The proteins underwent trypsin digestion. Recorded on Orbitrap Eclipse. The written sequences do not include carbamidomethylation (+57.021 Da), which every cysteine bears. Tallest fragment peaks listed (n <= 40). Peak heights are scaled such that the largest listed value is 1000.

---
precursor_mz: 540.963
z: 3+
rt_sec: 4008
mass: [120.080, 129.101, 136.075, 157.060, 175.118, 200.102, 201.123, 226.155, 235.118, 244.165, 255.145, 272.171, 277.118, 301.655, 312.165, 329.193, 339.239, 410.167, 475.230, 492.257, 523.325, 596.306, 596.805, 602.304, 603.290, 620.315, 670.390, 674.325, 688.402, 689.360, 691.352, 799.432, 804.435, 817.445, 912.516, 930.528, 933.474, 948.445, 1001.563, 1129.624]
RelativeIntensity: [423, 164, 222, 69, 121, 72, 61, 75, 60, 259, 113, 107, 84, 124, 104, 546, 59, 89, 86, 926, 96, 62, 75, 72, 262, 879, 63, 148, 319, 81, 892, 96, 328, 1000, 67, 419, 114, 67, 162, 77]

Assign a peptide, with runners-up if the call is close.
#1 KPLTTFELAQYGPR - 99%

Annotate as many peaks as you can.
120.080: Imm-F, 136.075: Imm-Y, 175.118: y1, 200.102: int AQ, 226.155: b2, 255.145: y2-NH3, 272.171: y2, 277.118: int FE, 312.165: y3-NH3, 329.193: y3, 339.239: b3, 475.230: y4-NH3, 492.257: y4, 523.325: b5-H2O, 603.290: y5-NH3, 620.315: y5, 670.390: b6-H2O, 674.325: y6-NH3, 688.402: b6, 689.360: y12-H2O 2+, 691.352: y6, 799.432: b7-H2O, 804.435: y7, 817.445: b7, 912.516: b8-H2O, 930.528: b8, 933.474: y8, 1001.563: b9, 1129.624: b10

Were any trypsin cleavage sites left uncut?
No site was missed.